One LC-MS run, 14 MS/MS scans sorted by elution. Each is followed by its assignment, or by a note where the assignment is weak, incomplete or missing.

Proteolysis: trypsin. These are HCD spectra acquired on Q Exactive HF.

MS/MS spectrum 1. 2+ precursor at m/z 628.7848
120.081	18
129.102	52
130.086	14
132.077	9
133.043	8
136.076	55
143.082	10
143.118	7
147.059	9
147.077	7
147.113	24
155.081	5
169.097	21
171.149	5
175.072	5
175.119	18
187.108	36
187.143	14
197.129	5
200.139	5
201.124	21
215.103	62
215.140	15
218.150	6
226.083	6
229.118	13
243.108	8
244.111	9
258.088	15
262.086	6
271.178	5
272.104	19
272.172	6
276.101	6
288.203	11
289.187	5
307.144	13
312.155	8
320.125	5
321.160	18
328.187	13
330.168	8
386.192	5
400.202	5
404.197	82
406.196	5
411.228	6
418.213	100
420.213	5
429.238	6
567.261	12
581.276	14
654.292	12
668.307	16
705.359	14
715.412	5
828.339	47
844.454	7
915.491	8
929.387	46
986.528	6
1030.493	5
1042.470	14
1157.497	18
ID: VDLTC[Carbamidomethyl]SYPC[Propionamide]K
Est. probability: 0.75
Other contenders: none of these (0.25)
What each peak is: y1-H2O = 129.102, y1-NH3 = 130.086, imm C(cam) = 133.043, imm Y = 136.076, y1 = 147.113, a2 = 187.108, int LT-CO = 187.143, int LT-H2O = 197.129, int DL-CO = 201.124, b2 = 215.103, int LT = 215.140, int DL = 229.118, int TC[Carbamidomethyl] = 262.086, int DLT-H2O = 312.155, y2 = 321.160, b3 = 328.187, int DLT = 330.168, y3-H2O = 400.202, b4-H2O = 411.228, y3 = 418.213, b4 = 429.238, y4 = 581.276, y5 = 668.307, y6 = 828.339, y7 = 929.387, y8 = 1042.470, y9 = 1157.497

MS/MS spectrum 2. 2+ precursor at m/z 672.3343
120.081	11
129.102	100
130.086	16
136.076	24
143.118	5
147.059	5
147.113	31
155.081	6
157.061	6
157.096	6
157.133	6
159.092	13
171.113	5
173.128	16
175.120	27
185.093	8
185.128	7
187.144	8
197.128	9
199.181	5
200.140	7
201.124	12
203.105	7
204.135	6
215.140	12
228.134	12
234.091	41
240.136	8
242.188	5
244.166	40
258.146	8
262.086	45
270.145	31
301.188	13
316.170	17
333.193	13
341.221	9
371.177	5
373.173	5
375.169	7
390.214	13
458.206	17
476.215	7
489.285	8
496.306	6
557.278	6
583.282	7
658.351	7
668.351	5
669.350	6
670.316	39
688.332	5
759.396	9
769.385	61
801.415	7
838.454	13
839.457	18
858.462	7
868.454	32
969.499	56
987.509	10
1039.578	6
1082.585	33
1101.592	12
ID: SC[Propionamide]LTVVSTSGYR
Est. probability: 0.75
Other contenders: none of these (0.25)
What each peak is: imm Y = 136.076, y1 = 175.120, a2 = 234.091, b2 = 262.086, b3 = 375.169, b4-H2O = 458.206, b4 = 476.215, b5-H2O = 557.278, y5 = 583.282, y6 = 670.316, y7 = 769.385, y8 = 868.454, y9 = 969.499, y10 = 1082.585

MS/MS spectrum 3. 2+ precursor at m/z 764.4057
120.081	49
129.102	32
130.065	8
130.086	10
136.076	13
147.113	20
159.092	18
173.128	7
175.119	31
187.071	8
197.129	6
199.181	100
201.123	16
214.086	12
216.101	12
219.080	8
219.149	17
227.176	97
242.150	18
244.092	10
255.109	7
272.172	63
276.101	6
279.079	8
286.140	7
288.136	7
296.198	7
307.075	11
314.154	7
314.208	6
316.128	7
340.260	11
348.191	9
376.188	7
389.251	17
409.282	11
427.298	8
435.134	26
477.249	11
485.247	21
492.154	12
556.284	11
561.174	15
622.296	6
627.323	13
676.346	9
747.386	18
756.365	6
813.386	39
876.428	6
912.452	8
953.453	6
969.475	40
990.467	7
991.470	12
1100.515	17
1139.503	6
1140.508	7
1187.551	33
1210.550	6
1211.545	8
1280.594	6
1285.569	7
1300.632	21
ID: IIISMGVGEAAHNSK via the M+1 peak
Est. probability: 0.99
PTMs: none; Share of listed intensity explained: 53%; Order taken from the database: N13-S14
What each peak is: y1-H2O = 129.102, y1-NH3 = 130.086, y1 = 147.113, int IS-CO = 173.128, int GE = 187.071, a2 = 199.181, int IS = 201.123, int SM = 219.080, b2 = 227.176, int SMG = 276.101, int VGE = 286.140, int MGV = 288.136, int IIS-H2O = 296.198, int IIS = 314.208, b3 = 340.260, y3 = 348.191, b4-H2O = 409.282, y4 = 485.247, y5 = 556.284, y6 = 627.323, y7 = 756.365, y8 = 813.386, y9 = 912.452, y10 = 969.475, y11 = 1100.515, y12 = 1187.551, y13 = 1300.632

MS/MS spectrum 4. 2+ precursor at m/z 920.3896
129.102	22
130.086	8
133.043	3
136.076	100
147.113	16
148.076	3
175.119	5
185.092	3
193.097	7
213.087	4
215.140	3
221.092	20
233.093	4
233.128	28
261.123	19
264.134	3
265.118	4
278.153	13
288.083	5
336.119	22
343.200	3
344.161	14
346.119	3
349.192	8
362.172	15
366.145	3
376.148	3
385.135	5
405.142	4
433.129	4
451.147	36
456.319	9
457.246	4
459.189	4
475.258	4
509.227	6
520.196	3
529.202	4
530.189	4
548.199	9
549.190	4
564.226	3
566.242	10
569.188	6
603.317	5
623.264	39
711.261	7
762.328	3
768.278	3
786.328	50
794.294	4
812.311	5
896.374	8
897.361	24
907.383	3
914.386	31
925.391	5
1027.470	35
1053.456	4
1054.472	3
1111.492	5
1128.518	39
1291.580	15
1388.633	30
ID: YGDDPYTLQYGGC[Carbamidomethyl]AMK via the M+1 peak
Est. probability: 0.99
PTMs: carbamidomethylation on C13; Share of listed intensity explained: 86%; Order taken from the database: Y1-G2, G12-C13
What each peak is: y1-H2O = 129.102, y1-NH3 = 130.086, imm C(cam) = 133.043, imm Y = 136.076, y1 = 147.113, int DP-CO = 185.092, a2 = 193.097, int DP = 213.087, int TL = 215.140, b2 = 221.092, y2-NH3 = 261.123, int YT = 265.118, y2 = 278.153, int GDD = 288.083, b3 = 336.119, int TLQ = 343.200, int PYT-H2O = 344.161, int GGC[Carbamidomethyl]A = 346.119, y3 = 349.192, int PYT = 362.172, int DPY = 376.148, int GDDP = 385.135, b4 = 451.147, int PYTL = 475.258, b5-H2O = 530.189, b5 = 548.199, y5 = 566.242, int PYTLQ = 603.317, y6 = 623.264, b6 = 711.261, y7 = 786.328, b7-H2O = 794.294, b7 = 812.311, y8-NH3 = 897.361, b8-H2O = 907.383, y8 = 914.386, b8 = 925.391, y9 = 1027.470, b9 = 1053.456, y10-NH3 = 1111.492, y10 = 1128.518, y11 = 1291.580, y12 = 1388.633

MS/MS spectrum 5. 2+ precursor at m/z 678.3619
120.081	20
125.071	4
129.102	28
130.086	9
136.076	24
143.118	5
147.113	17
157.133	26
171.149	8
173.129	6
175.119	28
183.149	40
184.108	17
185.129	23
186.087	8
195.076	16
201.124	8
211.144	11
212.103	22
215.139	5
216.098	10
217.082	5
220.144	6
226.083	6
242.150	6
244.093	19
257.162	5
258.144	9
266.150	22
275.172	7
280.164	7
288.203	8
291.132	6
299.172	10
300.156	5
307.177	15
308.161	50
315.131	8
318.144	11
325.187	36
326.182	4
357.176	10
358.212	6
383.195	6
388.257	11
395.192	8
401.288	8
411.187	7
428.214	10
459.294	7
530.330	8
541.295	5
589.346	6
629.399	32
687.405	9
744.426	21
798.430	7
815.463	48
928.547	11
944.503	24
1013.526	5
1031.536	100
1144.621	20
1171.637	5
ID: NPISEADVE[Methyl]IVR
Est. probability: 0.80
Other contenders: none of these (0.20)
What each peak is: int IS-CO = 173.129, y1 = 175.119, int PI-CO = 183.149, a2 = 184.108, b2-NH3 = 195.076, int IS = 201.124, int PI = 211.144, b2 = 212.103, int SE = 217.082, y2-NH3 = 257.162, b3-H2O = 307.177, b3-NH3 = 308.161, b3 = 325.187, b4-NH3 = 395.192, y4 = 530.330, y5 = 629.399, y6 = 744.426, y7-NH3 = 798.430, y7 = 815.463, y8 = 944.503, y9-H2O = 1013.526, y9 = 1031.536, y10 = 1144.621

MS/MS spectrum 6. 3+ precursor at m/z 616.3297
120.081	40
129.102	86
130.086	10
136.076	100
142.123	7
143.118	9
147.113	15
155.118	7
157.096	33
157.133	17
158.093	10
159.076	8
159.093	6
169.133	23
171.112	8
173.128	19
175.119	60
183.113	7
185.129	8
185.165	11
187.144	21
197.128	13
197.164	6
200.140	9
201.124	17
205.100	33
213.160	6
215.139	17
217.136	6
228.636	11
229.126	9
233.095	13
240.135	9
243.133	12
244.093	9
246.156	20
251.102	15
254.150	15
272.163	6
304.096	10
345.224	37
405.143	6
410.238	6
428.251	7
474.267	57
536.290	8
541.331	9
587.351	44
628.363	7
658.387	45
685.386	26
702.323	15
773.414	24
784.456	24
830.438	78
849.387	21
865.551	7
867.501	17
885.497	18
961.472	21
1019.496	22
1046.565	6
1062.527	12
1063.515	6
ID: KLADISGVTMGDALEVAR via the M+1 peak
Est. probability: 0.99
PTMs: none; Share of listed intensity explained: 66%; Order taken from the database: K1-D4
What each peak is: int GV-CO = 129.102, int VA-CO = 143.118, int GV = 157.096, int LA-CO = 157.133, y1-NH3 = 158.093, int VA = 171.112, int IS-CO = 173.128, y1 = 175.119, int IS-H2O = 183.113, int LA = 185.129, int IS = 201.124, int TM-CO = 205.100, int LE-CO = 215.139, y2-NH3 = 229.126, int TM = 233.095, int LE = 243.133, int GDA = 244.093, y2 = 246.156, int MGD = 304.096, y3 = 345.224, int TMGD = 405.143, b4-H2O = 410.238, b4 = 428.251, y4 = 474.267, b5 = 541.331, y5 = 587.351, b6 = 628.363, y6 = 658.387, b7 = 685.386, y7 = 773.414, b8 = 784.456, y8 = 830.438, b9-H2O = 867.501, b9 = 885.497, y9 = 961.472, y10 = 1062.527

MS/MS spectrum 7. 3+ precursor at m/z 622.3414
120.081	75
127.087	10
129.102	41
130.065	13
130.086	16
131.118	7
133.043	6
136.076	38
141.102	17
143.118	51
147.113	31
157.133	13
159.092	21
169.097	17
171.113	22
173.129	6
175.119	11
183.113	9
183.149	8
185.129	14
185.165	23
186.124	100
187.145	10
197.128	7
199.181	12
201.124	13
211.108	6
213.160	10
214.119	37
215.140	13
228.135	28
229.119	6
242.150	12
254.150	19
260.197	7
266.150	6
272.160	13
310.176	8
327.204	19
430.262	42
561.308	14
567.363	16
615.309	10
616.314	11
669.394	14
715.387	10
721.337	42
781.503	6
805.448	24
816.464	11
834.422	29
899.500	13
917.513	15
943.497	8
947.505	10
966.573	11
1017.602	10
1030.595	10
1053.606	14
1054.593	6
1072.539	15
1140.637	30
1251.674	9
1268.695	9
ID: KLTTPAGFTLIC[Carbamidomethyl]MPSVK via the M+1 peak
Est. probability: 0.99
PTMs: carbamidomethylation on C12; Share of listed intensity explained: 32%; Order taken from the database: K1-G7, P14-V16
What each peak is: imm F = 120.081, y1-H2O = 129.102, y1-NH3 = 130.086, imm C(cam) = 133.043, y1 = 147.113, y4 = 430.262, y5 = 561.308, b7 = 669.394, y6 = 721.337, b8 = 816.464, y7 = 834.422, b9-H2O = 899.500, b9 = 917.513, y8 = 947.505, b10 = 1030.595

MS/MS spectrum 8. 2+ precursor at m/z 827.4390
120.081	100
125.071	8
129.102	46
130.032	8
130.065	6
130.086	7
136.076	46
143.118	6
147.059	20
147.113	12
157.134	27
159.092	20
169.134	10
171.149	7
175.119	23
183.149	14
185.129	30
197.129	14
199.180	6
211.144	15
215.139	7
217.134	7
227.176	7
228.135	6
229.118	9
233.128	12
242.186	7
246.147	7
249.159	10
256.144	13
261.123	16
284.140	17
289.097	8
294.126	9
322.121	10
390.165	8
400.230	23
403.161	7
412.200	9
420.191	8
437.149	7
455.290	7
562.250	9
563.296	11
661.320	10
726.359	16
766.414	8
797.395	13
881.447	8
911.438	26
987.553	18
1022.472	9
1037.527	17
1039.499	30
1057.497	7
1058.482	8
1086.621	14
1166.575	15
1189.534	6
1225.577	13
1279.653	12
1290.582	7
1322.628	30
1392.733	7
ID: YPLLEGVDTDVLYR via the M+1 peak
Est. probability: 0.85
Other contenders: none of these (0.15)
PTMs: none; Share of listed intensity explained: 17%; Order taken from the database: Y1-P2, G6-V7, T9-Y13
What each peak is: imm Y = 136.076, y1 = 175.119, a2 = 233.128, b2 = 261.123, y6 = 766.414, y7 = 881.447, y9 = 1037.527, y10 = 1166.575, y11 = 1279.653, y12 = 1392.733

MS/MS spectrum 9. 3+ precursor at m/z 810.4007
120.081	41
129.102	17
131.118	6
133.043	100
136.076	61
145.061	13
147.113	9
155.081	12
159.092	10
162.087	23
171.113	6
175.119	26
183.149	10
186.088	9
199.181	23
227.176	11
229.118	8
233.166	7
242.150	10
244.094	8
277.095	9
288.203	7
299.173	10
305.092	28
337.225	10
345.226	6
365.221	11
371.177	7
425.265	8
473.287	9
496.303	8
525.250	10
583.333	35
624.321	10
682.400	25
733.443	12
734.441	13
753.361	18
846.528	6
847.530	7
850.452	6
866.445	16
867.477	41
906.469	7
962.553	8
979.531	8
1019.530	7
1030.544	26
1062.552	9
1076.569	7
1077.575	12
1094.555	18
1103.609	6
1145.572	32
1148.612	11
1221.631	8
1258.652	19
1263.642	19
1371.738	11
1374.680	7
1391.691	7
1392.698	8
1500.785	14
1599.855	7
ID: SGC[Carbamidomethyl]PGPLC[Carbamidomethyl]VELLDYGQVSAHLR via the M+1 peak
Est. probability: 0.99
PTMs: carbamidomethylation on C3 and carbamidomethylation on C8; Share of listed intensity explained: 54%; Order taken from the database: S1-G2, P4-C8, G15-Q16
What each peak is: imm C(cam) = 133.043, imm Y = 136.076, b2 = 145.061, y1 = 175.119, a3 = 277.095, y2 = 288.203, b3 = 305.092, int PGPL = 365.221, int PLC[Carbamidomethyl] = 371.177, y3 = 425.265, y4 = 496.303, int PGPLC[Carbamidomethyl] = 525.250, y5 = 583.333, int PGPLC[Carbamidomethyl]V = 624.321, y6 = 682.400, y8-NH3 = 850.452, y8 = 867.477, y9 = 1030.544, y19²⁺ = 1062.552, y10 = 1145.572, y11 = 1258.652, y12 = 1371.738, y13 = 1500.785, y14 = 1599.855

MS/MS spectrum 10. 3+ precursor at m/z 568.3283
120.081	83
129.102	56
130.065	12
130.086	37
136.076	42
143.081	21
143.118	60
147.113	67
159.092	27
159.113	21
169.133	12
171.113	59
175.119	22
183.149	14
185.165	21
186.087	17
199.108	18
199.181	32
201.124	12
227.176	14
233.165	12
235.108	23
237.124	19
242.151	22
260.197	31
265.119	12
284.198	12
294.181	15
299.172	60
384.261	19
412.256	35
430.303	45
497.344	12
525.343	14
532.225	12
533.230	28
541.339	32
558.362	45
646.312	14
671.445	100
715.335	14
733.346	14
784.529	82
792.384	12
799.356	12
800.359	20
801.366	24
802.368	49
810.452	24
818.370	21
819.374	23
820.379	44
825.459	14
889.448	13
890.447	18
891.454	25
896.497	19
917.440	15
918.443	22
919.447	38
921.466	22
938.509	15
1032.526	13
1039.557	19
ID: EREDLSSVILQGLIK via the M+3 peak
Est. probability: 0.90
PTMs: none; Share of listed intensity explained: 40%; Order taken from the database: E1-V8, G12-L13
What each peak is: y1-H2O = 129.102, y1-NH3 = 130.086, y1 = 147.113, y2 = 260.197, int GLI = 284.198, int LQG = 299.172, int ILQG = 412.256, y4 = 430.303, y5-NH3 = 541.339, y5 = 558.362, y6 = 671.445, y7 = 784.529, b7-H2O = 799.356, b7-H2O 13C = 800.359, b7-H2O 13C2 = 801.366, b7-H2O 13C3 = 802.368

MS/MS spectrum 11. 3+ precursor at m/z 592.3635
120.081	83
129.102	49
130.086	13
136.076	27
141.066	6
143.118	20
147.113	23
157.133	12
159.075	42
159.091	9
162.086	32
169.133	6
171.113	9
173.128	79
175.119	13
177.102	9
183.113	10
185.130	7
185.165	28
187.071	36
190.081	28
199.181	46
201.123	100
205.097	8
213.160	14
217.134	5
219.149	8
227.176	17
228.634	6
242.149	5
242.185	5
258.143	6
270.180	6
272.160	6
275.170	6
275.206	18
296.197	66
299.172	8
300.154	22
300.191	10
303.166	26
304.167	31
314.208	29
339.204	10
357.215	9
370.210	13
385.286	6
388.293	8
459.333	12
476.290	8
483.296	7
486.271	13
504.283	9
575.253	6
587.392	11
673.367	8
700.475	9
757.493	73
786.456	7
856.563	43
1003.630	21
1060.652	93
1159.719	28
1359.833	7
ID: DAIISLVGFVGLQALKK via the M+3 peak
Est. probability: 0.99
PTMs: none; Share of listed intensity explained: 55%; Order taken from the database: D1-A2, S5-L6
What each peak is: imm F = 120.081, y1-H2O = 129.102, y1-NH3 = 130.086, y1 = 147.113, a2 = 159.075, b2 = 187.071, int LVG = 270.180, a3 = 272.160, y2 = 275.206, int IIS-H2O = 296.197, int GLQ = 299.172, b3 = 300.154, int SLV = 300.191, int VGF = 304.167, int IIS = 314.208, int SLVG = 357.215, int GLQA = 370.210, y3 = 388.293, y4 = 459.333, y5 = 587.392, y6 = 700.475, y7 = 757.493, y8 = 856.563, y9 = 1003.630, y10 = 1060.652, y11 = 1159.719, y13 = 1359.833

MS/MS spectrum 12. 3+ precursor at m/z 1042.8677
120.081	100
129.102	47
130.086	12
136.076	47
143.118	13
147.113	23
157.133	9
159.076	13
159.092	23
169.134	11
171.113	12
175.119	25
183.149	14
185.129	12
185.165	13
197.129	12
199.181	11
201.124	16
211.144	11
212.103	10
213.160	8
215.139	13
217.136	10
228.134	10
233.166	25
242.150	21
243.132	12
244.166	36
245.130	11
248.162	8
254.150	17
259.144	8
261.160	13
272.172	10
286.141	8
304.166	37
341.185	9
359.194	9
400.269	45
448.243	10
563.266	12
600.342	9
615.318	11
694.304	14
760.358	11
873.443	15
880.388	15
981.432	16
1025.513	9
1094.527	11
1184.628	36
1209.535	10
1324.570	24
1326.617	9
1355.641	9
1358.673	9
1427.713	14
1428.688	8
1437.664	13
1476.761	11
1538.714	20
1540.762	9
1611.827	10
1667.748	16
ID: ASLSAQGLC[Carbamidomethyl]ETISFALTNEATFDKLNVPK via the M+1 peak
Est. probability: 0.90
PTMs: carbamidomethylation on C9; Share of listed intensity explained: 29%; Order taken from the database: A1-S2, A5-G7, L8-L16, T17-V27
What each peak is: imm F = 120.081, y1-H2O = 129.102, y1-NH3 = 130.086, y1 = 147.113, b2 = 159.076, y2 = 244.166, b3-H2O = 254.150, b4-H2O = 341.185, b4 = 359.194, b7 = 615.318, y12-NH3 = 1358.673, y26²⁺ = 1427.713, y13 = 1476.761

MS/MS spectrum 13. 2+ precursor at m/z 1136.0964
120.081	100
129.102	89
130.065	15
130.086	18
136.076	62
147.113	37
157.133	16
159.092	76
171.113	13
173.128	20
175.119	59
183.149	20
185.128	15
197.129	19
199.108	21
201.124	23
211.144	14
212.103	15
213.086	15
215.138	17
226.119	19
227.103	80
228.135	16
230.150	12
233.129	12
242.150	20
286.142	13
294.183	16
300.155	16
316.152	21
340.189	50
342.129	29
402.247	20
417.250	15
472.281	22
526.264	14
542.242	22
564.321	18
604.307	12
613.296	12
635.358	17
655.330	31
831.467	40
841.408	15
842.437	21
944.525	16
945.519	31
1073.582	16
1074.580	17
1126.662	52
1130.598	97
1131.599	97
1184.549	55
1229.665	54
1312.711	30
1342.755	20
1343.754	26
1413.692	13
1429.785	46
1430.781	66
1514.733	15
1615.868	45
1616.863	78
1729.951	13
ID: SLDPEIWSLVGQNPVAFLER via the M+1 peak
Est. probability: 0.99
PTMs: none; Share of listed intensity explained: 57%; Order taken from the database: S1-L2, P4-E5, P14-V15, L18-E19
What each peak is: imm F = 120.081, imm W = 159.092, a2 = 173.128, y1 = 175.119, b2 = 201.124, b3 = 316.152, int PEI = 340.189, int DPE = 342.129, y3 = 417.250, int PEIW = 526.264, b5 = 542.242, y4 = 564.321, y5 = 635.358, b6 = 655.330, y7 = 831.467, b7 = 841.408, y8 = 945.519, y9 = 1073.582, y9 13C = 1074.580, y10 = 1130.598, y10 13C = 1131.599, y11 = 1229.665, y12 = 1342.755, y12 13C = 1343.754, y13 = 1429.785, y13 13C = 1430.781, y14 = 1615.868, y14 13C = 1616.863

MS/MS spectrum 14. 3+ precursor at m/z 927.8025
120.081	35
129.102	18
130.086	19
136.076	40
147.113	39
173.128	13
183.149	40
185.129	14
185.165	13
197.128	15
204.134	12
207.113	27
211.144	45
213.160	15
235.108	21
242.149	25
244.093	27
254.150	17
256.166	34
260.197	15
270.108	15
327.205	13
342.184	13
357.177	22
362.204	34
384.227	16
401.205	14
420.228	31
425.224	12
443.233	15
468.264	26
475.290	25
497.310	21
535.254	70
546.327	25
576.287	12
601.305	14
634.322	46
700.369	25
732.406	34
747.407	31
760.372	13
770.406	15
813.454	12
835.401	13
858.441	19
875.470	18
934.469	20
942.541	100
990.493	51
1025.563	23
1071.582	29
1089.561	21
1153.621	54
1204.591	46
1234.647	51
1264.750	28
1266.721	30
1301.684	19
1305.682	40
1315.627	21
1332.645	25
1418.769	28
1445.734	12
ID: FSPLMTSAVLGTEIQDVDQLVDC[Carbamidomethyl]LK via the M+2 peak
Est. probability: 0.99
PTMs: carbamidomethylation on C23; Share of listed intensity explained: 41%; Order taken from the database: F1-S2, P3-M5, T6-A8, L10-E13
What each peak is: imm F = 120.081, y1-H2O = 129.102, y1-NH3 = 130.086, y1 = 147.113, a2 = 207.113, b2 = 235.108, y2 = 260.197, int PLM = 342.184, int IQD = 357.177, int LGTE = 401.205, y3 = 420.228, int PLMT = 443.233, y4 = 535.254, b5 = 576.287, int PLMTSA = 601.305, y5 = 634.322, y6 = 747.407, b8 = 835.401, y7-NH3 = 858.441, y7 = 875.470, b9 = 934.469, y8 = 990.493, y9 = 1089.561, y10 = 1204.591, y11-NH3 = 1315.627, y11 = 1332.645, y12 = 1445.734